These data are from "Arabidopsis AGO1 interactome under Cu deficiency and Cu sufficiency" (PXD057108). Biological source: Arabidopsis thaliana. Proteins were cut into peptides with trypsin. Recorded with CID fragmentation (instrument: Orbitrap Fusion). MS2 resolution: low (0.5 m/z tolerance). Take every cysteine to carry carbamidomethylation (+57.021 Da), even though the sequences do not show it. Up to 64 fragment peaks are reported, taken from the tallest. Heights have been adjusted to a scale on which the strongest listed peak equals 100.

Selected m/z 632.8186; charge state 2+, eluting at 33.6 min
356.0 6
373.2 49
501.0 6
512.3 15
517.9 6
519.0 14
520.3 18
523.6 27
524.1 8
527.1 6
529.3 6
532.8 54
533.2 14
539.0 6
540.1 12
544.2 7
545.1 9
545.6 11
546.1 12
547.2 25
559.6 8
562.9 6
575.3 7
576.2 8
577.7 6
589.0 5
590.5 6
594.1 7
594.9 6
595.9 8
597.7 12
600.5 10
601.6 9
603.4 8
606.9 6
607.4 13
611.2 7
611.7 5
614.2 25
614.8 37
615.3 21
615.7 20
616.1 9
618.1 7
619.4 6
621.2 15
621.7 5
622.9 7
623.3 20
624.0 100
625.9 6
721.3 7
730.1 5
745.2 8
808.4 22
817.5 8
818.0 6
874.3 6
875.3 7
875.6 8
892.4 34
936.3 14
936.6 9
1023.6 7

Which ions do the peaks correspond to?
y3 (373.2) | y4 (520.3) | y9^2 (532.8) | b5 (544.2) | y5 (607.4) | precursor-18^2 (624.0) | y6 (721.3) | b7 (745.2) | y7 (808.4) | b8 (892.4) | y8 (936.3)

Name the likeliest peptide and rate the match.
SLQQSNSFPTR
Certainty: 99%
Close rivals: none

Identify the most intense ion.
The annotation at m/z 624.0 is precursor-18^2, which stands for the whole peptide after loss of water.

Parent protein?
TOM1-like protein 6 (TOL6, O80910), residues 590 to 600 (shared; other genes: 3).